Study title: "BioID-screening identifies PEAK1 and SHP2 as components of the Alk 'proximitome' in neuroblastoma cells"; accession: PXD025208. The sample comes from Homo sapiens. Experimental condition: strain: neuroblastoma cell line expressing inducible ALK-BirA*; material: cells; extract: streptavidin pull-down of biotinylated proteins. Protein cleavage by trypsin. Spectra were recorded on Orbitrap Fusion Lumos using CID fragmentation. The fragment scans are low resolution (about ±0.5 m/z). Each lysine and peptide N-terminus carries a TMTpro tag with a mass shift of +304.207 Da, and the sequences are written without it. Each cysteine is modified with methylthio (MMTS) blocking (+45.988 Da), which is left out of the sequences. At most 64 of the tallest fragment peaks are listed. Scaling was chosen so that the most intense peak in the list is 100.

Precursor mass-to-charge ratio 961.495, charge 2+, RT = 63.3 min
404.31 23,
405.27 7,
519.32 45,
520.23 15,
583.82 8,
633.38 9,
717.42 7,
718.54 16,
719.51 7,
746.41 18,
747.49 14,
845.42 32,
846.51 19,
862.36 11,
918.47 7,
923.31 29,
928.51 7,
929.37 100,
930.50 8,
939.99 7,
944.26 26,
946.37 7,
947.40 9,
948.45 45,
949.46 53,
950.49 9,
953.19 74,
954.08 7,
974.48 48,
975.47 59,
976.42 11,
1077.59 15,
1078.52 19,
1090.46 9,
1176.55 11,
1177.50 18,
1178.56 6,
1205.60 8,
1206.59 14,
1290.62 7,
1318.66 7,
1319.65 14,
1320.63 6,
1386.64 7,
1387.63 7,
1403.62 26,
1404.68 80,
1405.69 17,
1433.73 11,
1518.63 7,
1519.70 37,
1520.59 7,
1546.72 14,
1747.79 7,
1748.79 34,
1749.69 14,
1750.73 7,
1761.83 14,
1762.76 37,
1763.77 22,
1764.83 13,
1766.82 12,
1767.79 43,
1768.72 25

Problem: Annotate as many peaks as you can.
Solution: 717.42 [y6] | 845.42 [y8] | 974.48 [y9] | 1176.55 [y11] | 1403.62 [y13] | 1518.63 [y14] | 404.31 [b1] | 519.32 [b2] | 633.38 [b3] | 746.41 [b4] | 948.45 [b6] | 1077.59 [b7] | 1205.60 [b9] | 1318.66 [b10] | 1747.79 [b14] | 1386.64 [y13-NH3] | 718.54 [a4] | 1290.62 [a10] | 405.27 [b1 isotope] | 520.23 [b2 isotope] | 846.51 [y8 isotope] | 1387.63 [y13-NH3 isotope]

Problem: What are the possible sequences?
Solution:
1. VDNLSDEGALNISDR (prob. 0.99)

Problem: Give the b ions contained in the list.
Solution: b1, b2, b3, b4, b6, b7, b9, b10 and b14.

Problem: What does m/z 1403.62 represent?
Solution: That's y13 at m/z 1403.62, in other words the last 13 residues (NLSDEGALNISDR), charge 1+.

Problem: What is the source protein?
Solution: Protein transport protein Sec24A (SEC24A, O95486), residues 949 to 963.

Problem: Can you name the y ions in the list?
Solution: y6, y8, y9, y11, y13 and y14.